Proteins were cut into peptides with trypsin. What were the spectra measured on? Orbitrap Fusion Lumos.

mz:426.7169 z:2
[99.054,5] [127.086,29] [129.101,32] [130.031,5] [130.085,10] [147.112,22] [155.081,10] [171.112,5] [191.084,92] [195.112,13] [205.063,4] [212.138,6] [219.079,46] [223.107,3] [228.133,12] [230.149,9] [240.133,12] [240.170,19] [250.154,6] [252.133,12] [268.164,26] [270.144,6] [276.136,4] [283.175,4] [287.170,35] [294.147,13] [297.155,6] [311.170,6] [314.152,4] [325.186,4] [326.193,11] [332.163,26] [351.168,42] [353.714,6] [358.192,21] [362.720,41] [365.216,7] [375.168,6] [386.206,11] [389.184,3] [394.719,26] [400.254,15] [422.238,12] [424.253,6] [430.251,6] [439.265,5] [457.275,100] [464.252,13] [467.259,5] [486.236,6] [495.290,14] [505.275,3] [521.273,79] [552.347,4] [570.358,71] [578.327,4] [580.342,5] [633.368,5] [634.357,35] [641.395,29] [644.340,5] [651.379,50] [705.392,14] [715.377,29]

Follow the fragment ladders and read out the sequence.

A neutral mass of 851.419 Da follows from the precursor at m/z 426.7169 with charge 2+.

y series, read from the C-terminus, beginning at water plus a proton (19.018):
y1 147.112: +128.094 = K
y2 294.147: +147.035 = M(+15.99)
y3 351.168: +57.021 = G
y4 464.252: +113.084 = L/I
y5 521.273: +57.021 = G
y6 634.357: +113.084 = L/I
y7 705.392: +71.035 = A
How far from the last y ion to MH+? 147.03 = M(+15.99)

We read the b series from the N-terminus, starting from a proton (1.007):
b2 219.079: +218.072 = a gap (could be A + M(+15.99), or M + S, in either order)
b3 332.163: +113.084 = L/I
b4 389.184: +57.021 = G

The peptide comes out as M(ox)ALGLGM(ox)K, calculated mass 851.424 Da. Telling L from I takes more than these masses.

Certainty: secure, 99%
Peaks accounted for:
129.101 → y1-H2O
130.085 → y1-NH3
147.112 → y1
155.081 → b2-CH4SO
191.084 → a2
219.079 → b2
228.133 → internal GLG
230.149 → y2-CH4SO
268.164 → b3-CH4SO
276.136 → y2-H2O
287.170 → y3-CH4SO
294.147 → y2
314.152 → b3-H2O
325.186 → b4-CH4SO
332.163 → b3
351.168 → y3
375.168 → internal GLGM(ox)
389.184 → b4
394.719 → prec-CH4SO++
400.254 → y4-CH4SO
457.275 → y5-CH4SO
464.252 → y4
495.290 → b6-CH4SO
521.273 → y5
570.358 → y6-CH4SO
634.357 → y6
641.395 → y7-CH4SO
705.392 → y7